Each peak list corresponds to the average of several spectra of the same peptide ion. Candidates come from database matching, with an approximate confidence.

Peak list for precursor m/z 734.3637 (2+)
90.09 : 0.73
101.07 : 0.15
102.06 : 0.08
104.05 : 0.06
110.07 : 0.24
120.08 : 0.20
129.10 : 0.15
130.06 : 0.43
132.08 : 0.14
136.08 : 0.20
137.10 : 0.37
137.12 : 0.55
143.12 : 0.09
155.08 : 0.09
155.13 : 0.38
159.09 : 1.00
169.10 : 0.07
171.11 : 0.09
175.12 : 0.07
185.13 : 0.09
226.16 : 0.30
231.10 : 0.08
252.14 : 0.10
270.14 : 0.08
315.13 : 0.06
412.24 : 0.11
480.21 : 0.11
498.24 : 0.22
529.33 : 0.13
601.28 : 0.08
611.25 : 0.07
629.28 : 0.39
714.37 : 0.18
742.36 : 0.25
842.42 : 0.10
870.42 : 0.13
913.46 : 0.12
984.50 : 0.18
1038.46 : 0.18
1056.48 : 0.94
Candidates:
  R(+10.01)MAEMIQADWAK(+8.01): 0.99
Chemical formula: C50[13C]12H100N12[15N]6O18S2
Matched intensity: 55%
Bond coverage: 7 of 11
Species: Escherichia coli
Order not fixed by the main ion series: R1-E4, A8-D9
Peak assignments:
- 155.13: y_1
- 226.16: y_2
- 412.24: y_3
- 498.24: b_4
- 629.28: b_5
- 742.36: b_6
- 870.42: b_7
- 1056.48: b_9
- 137.12: y_1-H2O
- 601.28: a_5
- 714.37: a_6
- 842.42: a_7
- 315.13: internal QAD
- 101.07: imm Q
- 102.06: imm E
- 104.05: imm M
- 159.09: imm W

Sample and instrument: The sample analysed here came from Escherichia coli. Fragmentation used: HCD.